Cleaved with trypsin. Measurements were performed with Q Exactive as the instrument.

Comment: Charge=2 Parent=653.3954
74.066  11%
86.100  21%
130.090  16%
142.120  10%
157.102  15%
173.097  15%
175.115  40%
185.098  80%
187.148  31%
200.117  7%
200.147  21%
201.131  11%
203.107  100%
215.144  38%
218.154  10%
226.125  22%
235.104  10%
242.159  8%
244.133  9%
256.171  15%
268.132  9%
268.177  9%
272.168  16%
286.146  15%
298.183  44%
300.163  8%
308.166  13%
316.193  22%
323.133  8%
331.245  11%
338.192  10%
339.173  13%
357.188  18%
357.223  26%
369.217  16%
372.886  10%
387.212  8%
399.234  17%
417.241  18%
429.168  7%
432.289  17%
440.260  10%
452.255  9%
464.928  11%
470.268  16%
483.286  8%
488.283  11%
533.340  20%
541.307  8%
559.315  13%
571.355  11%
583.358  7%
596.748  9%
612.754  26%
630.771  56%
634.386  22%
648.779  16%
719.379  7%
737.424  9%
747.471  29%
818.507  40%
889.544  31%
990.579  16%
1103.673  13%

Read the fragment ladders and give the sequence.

Converting the precursor at m/z 653.3954 (2+) to neutral mass gives 1304.776 Da.

Stepping through the y ions from the C-terminus, beginning from water plus a proton (19.018):
y2 218.154: +199.136 = a gap that fits A + K (order open)
y3 331.245: +113.091 = L/I
y4 432.289: +101.044 = T
y5 533.340: +101.051 = T
y6 634.386: +101.046 = T
y7 747.471: +113.085 = L/I
y8 818.507: +71.036 = A
y9 889.544: +71.037 = A
y10 990.579: +101.035 = T
y11 1103.673: +113.094 = L/I
Difference between MH+ and the last y ion: 202.11 = perhaps T + T

b series, read from the N-terminus, starting from a proton (1.007):
b2 203.107: +202.100 = perhaps T + T
b3 316.193: +113.086 = L/I
b4 417.241: +101.048 = T
b5 488.283: +71.042 = A
b6 559.315: +71.032 = A

That gives {202.100}LTAALTTTL{199.136}; these steps do not settle the rest. Read L as L or I.

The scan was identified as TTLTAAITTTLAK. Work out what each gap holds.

202.100: TT, 202.095 by calculation
199.136: AK, 199.132 by calculation
Total: 1304.755 Da calculated, 1304.776 Da from the precursor.

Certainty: very strong
Explained peaks: [(203.11, "b2"), (185.10, "b2-H2O"), (298.18, "b3-H2O"), (175.12, "a2"), (818.51, "y8"), (215.14, "internal TL"), (889.54, "y9"), (187.15, "internal TL-CO"), (747.47, "y7"), (357.22, "internal LTAA"), (316.19, "b3"), (634.39, "y6"), (226.13, "internal TAA-H2O"), (86.10, "Imm-L/I"), (533.34, "y5"), (417.24, "b4"), (399.23, "b4-H2O"), (432.29, "y4"), (470.27, "b5-H2O"), (130.09, "y1-NH3"), (990.58, "y10"), (256.17, "internal AAI"), (173.10, "internal TA"), (559.32, "b6"), (1103.67, "y11"), (201.13, "y2-NH3"), (331.25, "y3"), (488.28, "b5"), (218.15, "y2"), (244.13, "internal TAA"), (541.31, "b6-H2O")]